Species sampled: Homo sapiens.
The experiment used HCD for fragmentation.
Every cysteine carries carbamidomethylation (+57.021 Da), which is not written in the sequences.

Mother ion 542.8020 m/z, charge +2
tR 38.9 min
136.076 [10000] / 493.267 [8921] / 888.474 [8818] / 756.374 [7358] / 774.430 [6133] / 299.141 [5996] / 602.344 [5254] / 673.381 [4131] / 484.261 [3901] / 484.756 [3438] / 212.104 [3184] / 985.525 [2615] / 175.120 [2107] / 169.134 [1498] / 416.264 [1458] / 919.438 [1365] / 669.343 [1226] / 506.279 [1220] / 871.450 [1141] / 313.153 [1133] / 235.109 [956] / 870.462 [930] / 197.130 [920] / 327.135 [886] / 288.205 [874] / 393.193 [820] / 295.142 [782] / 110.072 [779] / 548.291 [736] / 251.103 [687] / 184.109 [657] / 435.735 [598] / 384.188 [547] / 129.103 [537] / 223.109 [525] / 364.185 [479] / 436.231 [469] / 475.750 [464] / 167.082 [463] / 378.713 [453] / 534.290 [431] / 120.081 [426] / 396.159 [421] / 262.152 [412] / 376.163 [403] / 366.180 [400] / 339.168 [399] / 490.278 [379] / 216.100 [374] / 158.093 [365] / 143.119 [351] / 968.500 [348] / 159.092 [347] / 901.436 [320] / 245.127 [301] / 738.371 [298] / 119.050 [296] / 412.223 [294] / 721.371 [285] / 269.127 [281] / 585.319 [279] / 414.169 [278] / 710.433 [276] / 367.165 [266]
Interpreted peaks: y1 (175.120), y2 (288.205), y3 (416.264), y4 (602.344), y5 (673.381), y6 (774.430), y7 (888.474), y8 (985.525), y8^2 (493.267), b2 (197.130), b4 (412.223), b6 (669.343), y1-NH3 (158.093), y4-NH3 (585.319), y6-H2O^2 (378.713), y7-H2O (870.462), y7-NH3 (871.450), y7-H2O^2 (435.735), y7-NH3^2 (436.231), y8-NH3 (968.500), y8-H2O^2 (484.261), y8-NH3^2 (484.756), a2 (169.134), precursor-NH3^2 (534.290), PN-CO internal (184.109), PN internal (212.104), NT internal (216.100), PNT-H2O internal (295.142), PNT internal (313.153), PNTA internal (384.188), Imm-W (159.092)
Assignment: VPNTAWQLR
Estimated confidence: 99%
Modified residues: none
Explained intensity: 62%
Cleavages seen: 8 of 8
Protein match: Mitochondrial intermediate peptidase (MIPEP, Q99797)
Protein's organism: Homo sapiens
Residues the ladder does not order: none
Probable second peptide in the scan: YYSYLMSR, charge 2, m/z 541.76; its peaks: y2 (262.152), b2 (327.135), y3 (393.193), b3 (414.169), y4 (506.279), y6 (756.374), y7 (919.438)